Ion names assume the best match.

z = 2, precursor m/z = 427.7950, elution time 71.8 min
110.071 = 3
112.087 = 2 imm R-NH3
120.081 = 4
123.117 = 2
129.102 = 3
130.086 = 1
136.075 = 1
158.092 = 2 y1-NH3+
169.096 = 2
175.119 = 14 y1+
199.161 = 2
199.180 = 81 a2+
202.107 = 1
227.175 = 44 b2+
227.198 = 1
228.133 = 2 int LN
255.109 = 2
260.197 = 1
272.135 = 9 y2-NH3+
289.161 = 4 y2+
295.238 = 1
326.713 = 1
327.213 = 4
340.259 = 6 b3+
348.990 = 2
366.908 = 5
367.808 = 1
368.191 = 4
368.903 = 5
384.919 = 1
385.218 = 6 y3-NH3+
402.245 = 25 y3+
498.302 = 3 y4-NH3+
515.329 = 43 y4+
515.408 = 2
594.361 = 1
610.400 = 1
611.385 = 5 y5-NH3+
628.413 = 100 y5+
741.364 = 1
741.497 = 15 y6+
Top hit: ILLLLNR
Assignment confidence: likely, 80%
Alternative assignments: LLLLLNR [unlikely, 20%]
Leucine and isoleucine cannot be told apart here.
Neutral mass: 853.575 Da

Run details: Taxon: Homo sapiens. Recorded for this sample: strain: VCaP; material: prostate cancer cell line. Digestion was done with trypsin. Instrument and fragmentation method: Q Exactive Plus, HCD.